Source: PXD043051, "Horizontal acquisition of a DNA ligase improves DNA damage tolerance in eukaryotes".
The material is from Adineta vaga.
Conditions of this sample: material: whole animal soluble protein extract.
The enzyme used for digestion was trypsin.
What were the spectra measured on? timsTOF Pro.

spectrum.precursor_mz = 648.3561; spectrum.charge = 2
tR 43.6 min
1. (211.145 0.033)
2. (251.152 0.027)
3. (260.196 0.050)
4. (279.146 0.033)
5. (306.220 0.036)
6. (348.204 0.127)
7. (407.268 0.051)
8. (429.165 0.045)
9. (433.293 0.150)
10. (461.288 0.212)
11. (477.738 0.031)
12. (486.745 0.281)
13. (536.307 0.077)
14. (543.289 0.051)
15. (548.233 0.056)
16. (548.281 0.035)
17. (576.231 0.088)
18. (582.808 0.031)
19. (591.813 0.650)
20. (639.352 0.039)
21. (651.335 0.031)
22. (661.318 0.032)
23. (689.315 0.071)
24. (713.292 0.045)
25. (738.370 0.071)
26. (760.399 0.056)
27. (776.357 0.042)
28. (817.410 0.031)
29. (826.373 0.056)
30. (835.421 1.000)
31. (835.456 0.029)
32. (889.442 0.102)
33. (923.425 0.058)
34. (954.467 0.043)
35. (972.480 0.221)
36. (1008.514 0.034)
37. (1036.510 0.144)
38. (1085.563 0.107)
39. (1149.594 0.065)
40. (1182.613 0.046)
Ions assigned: 260.196 = y2; 407.268 = y3; 536.307 = y4; 651.335 = y5; 738.370 = y6; 835.421 = y7; 972.480 = y8; 486.745 = y8^2; 1085.563 = y9; 543.289 = y9^2; 1182.613 = y10; 591.813 = y10^2; 211.145 = b2; 461.288 = b4; 760.399 = b7; 889.442 = b8; 1036.510 = b9; 1149.594 = b10; 817.410 = y7-H2O; 954.467 = y8-H2O; 477.738 = y8-H2O^2; 582.808 = y10-H2O^2; 306.220 = b3-H2O; 433.293 = a4; 1008.514 = a9; 639.352 = p-H2O^2; 251.152 = internal-IH; 348.204 = internal-PIH; 429.165 = internal-PSDE; 576.231 = internal-PSDEF; 689.315 = internal-PSDEFL
Peptide: IPIHPSDEFLK
Probability correct: 0.99
Modified residues: none; Theoretical neutral mass: 1294.6921 Da; Mass error: +4.2 ppm; Intensity explained: 91%; Backbone bonds with an ion: 10 of 10; Observed mass: 1294.698 Da; Order not fixed by the main ion series: none